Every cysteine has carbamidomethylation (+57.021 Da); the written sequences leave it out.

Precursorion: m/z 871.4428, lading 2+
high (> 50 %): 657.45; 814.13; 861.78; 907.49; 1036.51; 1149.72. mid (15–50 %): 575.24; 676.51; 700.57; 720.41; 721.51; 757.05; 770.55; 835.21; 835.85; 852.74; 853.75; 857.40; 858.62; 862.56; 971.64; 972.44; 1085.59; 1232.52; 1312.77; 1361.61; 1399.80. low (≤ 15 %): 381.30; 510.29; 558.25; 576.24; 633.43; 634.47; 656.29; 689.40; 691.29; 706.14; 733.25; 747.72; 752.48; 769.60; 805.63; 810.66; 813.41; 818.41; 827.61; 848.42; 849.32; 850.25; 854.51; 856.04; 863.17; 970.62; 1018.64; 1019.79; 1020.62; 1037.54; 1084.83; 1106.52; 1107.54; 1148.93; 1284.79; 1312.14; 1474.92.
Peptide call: DNLSYIEHIFEISR[+6.0201]
Match confidence: 0.99
Close rivals: nothing close
Modified residues: a heavy SILAC label on R14
Calculated monoisotopic mass: 1740.8778 Da
Intensity explained: 52%
Precursor neutral mass: 1740.871 Da
Order not fixed by the main ion series: S13-R14
Fragment ions:
381.30,y3
510.29,y4
575.24,b5-H2O
657.45,y5
689.40,b6-NH3
691.29,y11-H2O²⁺
700.57,y11²⁺
706.14,b6
752.48,y6-H2O
757.05,y12²⁺
770.55,y6
814.13,y13²⁺
818.41,b7-NH3
907.49,y7
972.44,b8
1018.64,y8-H2O
1036.51,y8
1037.54,y8+i
1085.59,b9
1149.72,y9
1232.52,b10
1312.77,y10
1361.61,b11
1399.80,y11
1474.92,b12

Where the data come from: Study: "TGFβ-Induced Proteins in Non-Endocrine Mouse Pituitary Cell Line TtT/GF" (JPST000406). The origin of the sample is Mus musculus. Conditions of this sample: strain: TtT/GF; material: cultured cells; silac mix: vehicle (light) and TGFβ (heavy); fraction: fraction 4. Protein digestion was performed with trypsin. Measurements were performed with LTQ Orbitrap as the instrument. Fragment m/z values are accurate only to about 0.5.